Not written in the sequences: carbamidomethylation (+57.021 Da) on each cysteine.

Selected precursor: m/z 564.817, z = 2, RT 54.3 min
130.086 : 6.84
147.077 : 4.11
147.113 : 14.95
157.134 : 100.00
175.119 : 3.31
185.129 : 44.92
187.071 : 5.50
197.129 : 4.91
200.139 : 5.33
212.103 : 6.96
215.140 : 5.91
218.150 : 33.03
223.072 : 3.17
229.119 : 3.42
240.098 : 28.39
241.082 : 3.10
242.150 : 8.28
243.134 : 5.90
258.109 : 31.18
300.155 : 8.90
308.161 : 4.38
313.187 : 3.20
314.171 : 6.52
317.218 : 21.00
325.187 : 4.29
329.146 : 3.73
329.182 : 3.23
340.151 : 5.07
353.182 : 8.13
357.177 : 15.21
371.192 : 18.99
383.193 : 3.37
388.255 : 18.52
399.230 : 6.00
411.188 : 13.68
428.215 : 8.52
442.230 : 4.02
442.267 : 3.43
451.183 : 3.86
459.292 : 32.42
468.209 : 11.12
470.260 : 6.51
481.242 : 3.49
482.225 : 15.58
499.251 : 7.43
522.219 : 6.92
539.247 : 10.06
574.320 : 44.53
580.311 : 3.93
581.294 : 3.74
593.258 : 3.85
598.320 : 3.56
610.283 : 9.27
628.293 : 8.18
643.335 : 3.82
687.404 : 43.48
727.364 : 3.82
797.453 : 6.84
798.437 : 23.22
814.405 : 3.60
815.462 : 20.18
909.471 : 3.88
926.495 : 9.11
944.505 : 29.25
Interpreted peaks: y1-17 130.086; y1 147.113; a2 157.134; b2 185.129; int DA 187.071; y2-18 200.139; int LE-28 215.140; y2 218.150; int LD 229.119; int EQ-18 240.098; int QL 242.150; int LE 243.134; int EQ 258.109; int LDA 300.155; int AAVA 313.187; b3 314.171; y3 317.218; int LEQ-18 353.182; int QLD 357.177; int LEQ 371.192; y4 388.255; y8-18^2+ 399.230; int QLDA 428.215; b4 442.230; y5-17 442.267; y5 459.292; y6 574.320; y7 687.404; y8-18 797.453; y8-17 798.437; y8 815.462; y9-18 926.495; y9 944.505
Hits:
1. ALEQLDAAVAK | 99%
Modifications: none
Molecular formula: C49H85N13O17
Monoisotopic mass: 1127.6186 Da
Intensity explained: 78%
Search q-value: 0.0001
Protein's organism: Cajanus cajan
Order taken from the database: A1-L2

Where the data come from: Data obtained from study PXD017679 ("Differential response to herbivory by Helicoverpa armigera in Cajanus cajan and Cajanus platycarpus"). The sample comes from Cajanus cajan. Recorded for this sample: material: leaf. Cleaved with trypsin. The peptides were measured on Q Exactive HF.